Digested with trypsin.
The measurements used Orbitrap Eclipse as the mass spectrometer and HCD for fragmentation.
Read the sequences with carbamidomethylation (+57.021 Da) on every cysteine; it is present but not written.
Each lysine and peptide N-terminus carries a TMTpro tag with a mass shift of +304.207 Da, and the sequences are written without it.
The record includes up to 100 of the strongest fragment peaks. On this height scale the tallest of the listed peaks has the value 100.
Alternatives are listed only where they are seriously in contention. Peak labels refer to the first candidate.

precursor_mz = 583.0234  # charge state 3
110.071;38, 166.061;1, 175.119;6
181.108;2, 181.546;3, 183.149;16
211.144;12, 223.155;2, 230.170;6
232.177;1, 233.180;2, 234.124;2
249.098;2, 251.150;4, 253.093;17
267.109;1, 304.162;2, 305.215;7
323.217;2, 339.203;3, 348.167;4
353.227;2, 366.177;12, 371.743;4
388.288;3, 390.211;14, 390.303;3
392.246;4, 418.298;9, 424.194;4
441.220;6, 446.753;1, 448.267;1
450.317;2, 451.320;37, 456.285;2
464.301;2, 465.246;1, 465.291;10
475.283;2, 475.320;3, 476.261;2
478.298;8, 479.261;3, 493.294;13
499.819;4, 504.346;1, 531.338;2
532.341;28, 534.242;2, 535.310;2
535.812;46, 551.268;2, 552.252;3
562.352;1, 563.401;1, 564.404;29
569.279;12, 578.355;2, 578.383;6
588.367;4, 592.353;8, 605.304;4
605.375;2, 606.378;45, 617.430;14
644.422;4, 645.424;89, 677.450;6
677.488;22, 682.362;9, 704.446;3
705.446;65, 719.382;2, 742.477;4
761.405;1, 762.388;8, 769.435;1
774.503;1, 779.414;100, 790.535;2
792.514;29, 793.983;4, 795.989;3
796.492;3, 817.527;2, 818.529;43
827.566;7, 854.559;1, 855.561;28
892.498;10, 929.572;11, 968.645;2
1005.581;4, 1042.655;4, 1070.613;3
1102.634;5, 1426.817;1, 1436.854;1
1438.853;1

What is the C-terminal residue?
Arginine, symbol R.

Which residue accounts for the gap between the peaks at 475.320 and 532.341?
Gap 57.021: glycine (G), residue mass 57.021.

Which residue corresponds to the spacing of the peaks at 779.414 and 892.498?
The residue matching the gap of 113.084 is leucine or isoleucine (L/I), residue mass 113.084.

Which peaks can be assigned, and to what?
110.071: imm H, 175.119: y1, 304.162: y2, 305.215: intact tag, 339.203: int. PIQ, 390.211: y6^2, 390.303: a1, 418.298: b1, 424.194: y3-NH3, 441.220: y3, 446.753: y7^2, 475.320: b2, 476.261: int. PIQH, 504.346: a3, 532.341: b3, 551.268: y4-H2O, 552.252: y4-NH3, 569.279: y4, 605.304: int. PIQHE, 617.430: a4, 645.424: b4, 682.362: y5, 742.477: b5, 761.405: y6-H2O, 762.388: y6-NH3, 779.414: y6, 827.566: a6, 855.561: b6, 892.498: y7, 968.645: b7, 1005.581: y8, 1102.634: y9

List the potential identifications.
IGGLPLIPIQHER
Match confidence: near certain

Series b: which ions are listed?
b1, b2, b3, b4, b5, b6 and b7.

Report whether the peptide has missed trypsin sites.
Missed sites: 0.